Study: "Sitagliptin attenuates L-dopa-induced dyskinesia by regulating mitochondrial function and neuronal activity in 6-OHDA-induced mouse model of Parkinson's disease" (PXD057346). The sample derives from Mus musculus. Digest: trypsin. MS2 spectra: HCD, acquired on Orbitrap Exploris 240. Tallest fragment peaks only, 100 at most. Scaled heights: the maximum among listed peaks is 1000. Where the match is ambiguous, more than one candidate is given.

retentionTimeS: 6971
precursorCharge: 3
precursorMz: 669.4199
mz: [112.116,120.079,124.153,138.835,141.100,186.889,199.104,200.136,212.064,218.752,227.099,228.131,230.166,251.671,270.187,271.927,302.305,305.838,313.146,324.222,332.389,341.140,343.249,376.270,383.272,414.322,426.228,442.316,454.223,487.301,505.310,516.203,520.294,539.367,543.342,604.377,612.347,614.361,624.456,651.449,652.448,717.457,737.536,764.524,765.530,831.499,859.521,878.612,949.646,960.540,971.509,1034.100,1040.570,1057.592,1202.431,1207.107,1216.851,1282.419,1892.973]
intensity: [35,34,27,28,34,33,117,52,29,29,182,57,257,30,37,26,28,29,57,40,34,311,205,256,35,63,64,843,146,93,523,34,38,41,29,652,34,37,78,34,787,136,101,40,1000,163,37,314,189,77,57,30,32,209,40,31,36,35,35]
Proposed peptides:
1. [+229.1629]-LVPLLLAPENLVEK[+229.1629] [firm]
Mods: a TMT 6/10/11-plex tag on the N-terminus and a TMT 6/10/11-plex tag on K14
Matched intensity: 87%
Bond coverage: 13 of 13
Organism: Mus musculus
Specificity: one end was not made by the enzyme
Order taken from the database: none
Peak identities:
y1 +K[+229.1629]	376.270
y2 +E	505.310
y3 +V	604.377
y4 +L	717.457
y5 +N	831.499
y6 +E	960.540
y7 +P	1057.592
b1 +[+229.1629]-L	343.249
b2 +V	442.316
b3 +P	539.367
b4 +L	652.448
b5 +L	765.530
b6 +L	878.612
b7 +A	949.646
y2-H2O	487.301
y7-NH3	1040.570
y7-H2O++	520.294
y9-H2O++	612.347
a2	414.322
a4	624.456
a5	737.536
internal PE-CO	199.104
internal NL-CO	200.136
internal PE	227.099
internal NL	228.131
internal PLL	324.222
internal PEN	341.140
internal PENL	454.223
intact tag	230.166